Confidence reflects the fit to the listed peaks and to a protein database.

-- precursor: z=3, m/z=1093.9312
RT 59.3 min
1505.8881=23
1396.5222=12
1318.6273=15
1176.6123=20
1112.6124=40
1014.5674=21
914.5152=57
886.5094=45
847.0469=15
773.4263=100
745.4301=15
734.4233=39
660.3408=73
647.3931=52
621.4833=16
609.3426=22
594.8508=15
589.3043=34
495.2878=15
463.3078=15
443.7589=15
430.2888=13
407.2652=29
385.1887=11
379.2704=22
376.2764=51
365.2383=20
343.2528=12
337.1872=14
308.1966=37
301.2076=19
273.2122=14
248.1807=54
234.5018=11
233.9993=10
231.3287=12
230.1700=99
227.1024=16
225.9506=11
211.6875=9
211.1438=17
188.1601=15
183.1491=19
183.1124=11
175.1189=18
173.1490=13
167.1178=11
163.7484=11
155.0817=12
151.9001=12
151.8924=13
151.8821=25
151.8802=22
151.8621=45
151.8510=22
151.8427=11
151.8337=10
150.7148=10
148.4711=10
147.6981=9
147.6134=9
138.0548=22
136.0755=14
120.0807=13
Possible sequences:
1. [TMT6plex]-ETEALLQSIGISPEPPLVPTPM[Oxidation]SPSSK[TMT6plex] (0.90)
Elemental formula: C140[13C]8H245N31[15N]2O47S | Calculated mass: 3278.7725 Da | Precursor error: -0.2 ppm | Intensity explained: 49% | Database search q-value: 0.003 | Neutral mass: 3278.772 Da | Order not shown by the fragments: E1-E3, S8-V18, P19-M22, P24-S25
Ions assigned:
| m/z | ion |
|---|---|
| 230.17 | tag ion |
| 308.20 | internal-PPL |
| 376.28 | y1 |
| 407.27 | internal-PPLV |
| 463.31 | y2 |
| 589.30 | b3 |
| 647.39 | y4 |
| 660.34 | b4 |
| 734.42 | y5 |
| 745.43 | a5 |
| 773.43 | b5 |
| 886.51 | b6 |
| 914.52 | y7-CH4SO |
| 1014.57 | b7 |
| 1112.61 | y9-CH4SO |
| 1176.61 | y9 |

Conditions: The sample under study is from Rattus norvegicus. Cleaved with trypsin. Instrument: Orbitrap Fusion; fragmentation: HCD.